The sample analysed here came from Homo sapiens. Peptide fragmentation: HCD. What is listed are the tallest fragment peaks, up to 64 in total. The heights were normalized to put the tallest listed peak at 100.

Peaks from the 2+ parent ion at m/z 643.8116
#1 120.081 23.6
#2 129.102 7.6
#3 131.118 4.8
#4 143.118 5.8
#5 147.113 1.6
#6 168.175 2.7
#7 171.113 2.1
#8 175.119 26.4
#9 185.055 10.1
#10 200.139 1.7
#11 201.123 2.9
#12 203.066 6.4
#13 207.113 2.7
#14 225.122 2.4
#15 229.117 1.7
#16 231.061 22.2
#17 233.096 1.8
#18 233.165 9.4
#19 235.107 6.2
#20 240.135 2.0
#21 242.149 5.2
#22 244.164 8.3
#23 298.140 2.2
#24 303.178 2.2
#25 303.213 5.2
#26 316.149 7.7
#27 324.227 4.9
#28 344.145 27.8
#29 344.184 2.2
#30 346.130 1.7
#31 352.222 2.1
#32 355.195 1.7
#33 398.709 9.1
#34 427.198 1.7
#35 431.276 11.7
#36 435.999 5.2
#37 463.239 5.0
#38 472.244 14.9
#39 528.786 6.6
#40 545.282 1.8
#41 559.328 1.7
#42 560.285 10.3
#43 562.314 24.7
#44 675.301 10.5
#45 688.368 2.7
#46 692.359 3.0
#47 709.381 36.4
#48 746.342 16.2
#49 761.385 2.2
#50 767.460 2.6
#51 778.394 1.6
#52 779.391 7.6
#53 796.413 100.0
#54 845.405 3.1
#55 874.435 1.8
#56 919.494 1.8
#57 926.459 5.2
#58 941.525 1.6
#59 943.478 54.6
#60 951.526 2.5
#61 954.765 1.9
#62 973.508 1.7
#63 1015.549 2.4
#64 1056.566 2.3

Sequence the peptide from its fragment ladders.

From precursor m/z 643.8116 and charge 2+, the neutral mass comes to 1285.609 Da.

Start at 19.018 (water plus a proton) and follow the y series from the C-terminus:
y1 175.119: +156.101 = R
y2 303.213: +128.094 = K
y3 431.276: +128.063 = Q
y4 562.314: +131.038 = M
y5 709.381: +147.067 = F
y6 796.413: +87.032 = S
y7 943.478: +147.065 = F
y8 1056.566: +113.088 = L/I
From the last y ion to the whole peptide (MH+): 230.05 = perhaps D + D

b series (read from the N-terminus; start 1.007, a proton):
b2 231.061: +230.054 = perhaps D + D
b3 344.145: +113.084 = L/I

These singly charged ions give only part of the sequence: [230.054 Da]LFSFMQKR. Read L as L or I.

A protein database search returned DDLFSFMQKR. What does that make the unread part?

230.054: DD, 230.054 by calculation
Total: 1285.613 Da calculated, 1285.609 Da from the precursor.

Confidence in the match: 0.99
Annotated peaks: 120.08 [imm(F)], 175.12 [y1], 201.12 [int(DL-CO)], 203.07 [a2], 207.11 [int(FS-CO)], 229.12 [int(DL)], 231.06 [b2], 235.11 [int(FS)], 303.21 [y2], 316.15 [a3], 344.15 [b3], 355.20 [y5^2], 398.71 [y6^2], 431.28 [y3], 463.24 [y7-H2O^2], 472.24 [y7^2], 528.79 [y8^2], 545.28 [y4-NH3], 562.31 [y4], 692.36 [y5-NH3], 709.38 [y5], 778.39 [y6-H2O], 779.39 [y6-NH3], 796.41 [y6], 926.46 [y7-NH3], 943.48 [y7], 1056.57 [y8]